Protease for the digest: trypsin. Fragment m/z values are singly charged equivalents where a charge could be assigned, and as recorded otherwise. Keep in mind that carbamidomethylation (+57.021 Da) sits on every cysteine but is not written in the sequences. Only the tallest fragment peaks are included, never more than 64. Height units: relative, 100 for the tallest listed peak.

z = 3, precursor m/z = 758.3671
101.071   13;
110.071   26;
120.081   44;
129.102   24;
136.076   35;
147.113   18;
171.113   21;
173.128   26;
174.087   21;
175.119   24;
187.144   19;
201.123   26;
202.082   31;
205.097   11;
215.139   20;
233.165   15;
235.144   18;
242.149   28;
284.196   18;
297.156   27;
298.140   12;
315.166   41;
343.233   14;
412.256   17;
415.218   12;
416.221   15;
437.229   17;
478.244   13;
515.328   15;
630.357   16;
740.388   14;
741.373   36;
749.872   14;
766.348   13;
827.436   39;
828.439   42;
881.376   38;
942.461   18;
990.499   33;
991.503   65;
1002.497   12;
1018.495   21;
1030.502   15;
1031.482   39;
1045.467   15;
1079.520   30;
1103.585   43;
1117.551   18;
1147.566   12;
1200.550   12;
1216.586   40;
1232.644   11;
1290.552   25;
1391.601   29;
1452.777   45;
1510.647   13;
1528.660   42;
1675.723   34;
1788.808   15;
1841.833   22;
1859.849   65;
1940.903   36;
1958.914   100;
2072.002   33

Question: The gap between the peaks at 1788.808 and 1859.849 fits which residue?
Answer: The observed gap, 71.041, agrees with the residue mass of alanine (A), 71.037.

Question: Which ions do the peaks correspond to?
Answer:
- 1958.914: y19
- 1859.849: y18
- 120.081: imm. F
- 1528.660: y15
- 315.166: b3
- 1031.482: y10
- 1940.903: y19-H2O
- 1675.723: y16
- 2072.002: y20
- 202.082: b2
- 1391.601: y14
- 297.156: b3-H2O
- 110.071: imm. H
- 173.128: SI-CO internal
- 201.123: SI internal
- 1290.552: y13
- 175.119: y1
- 1841.833: y18-H2O
- 174.087: a2
- 171.113: VA internal
- 284.196: IVA internal
- 630.357: y6
- 515.328: y5
- 1788.808: y17
- 1510.647: y15-H2O
- 298.140: b3-NH3

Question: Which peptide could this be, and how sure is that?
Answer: NSIVAIFHTSGDGDNDDAVVAR
Match probability: 0.99

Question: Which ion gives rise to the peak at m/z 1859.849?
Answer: Ion: y18. m/z: 1859.849. Corresponds to the last 18 residues (AIFHTSGDGDNDDAVVAR), charge 1+.

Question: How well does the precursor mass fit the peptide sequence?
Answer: Against the calculated m/z of 758.3646, the error is +3.3 ppm.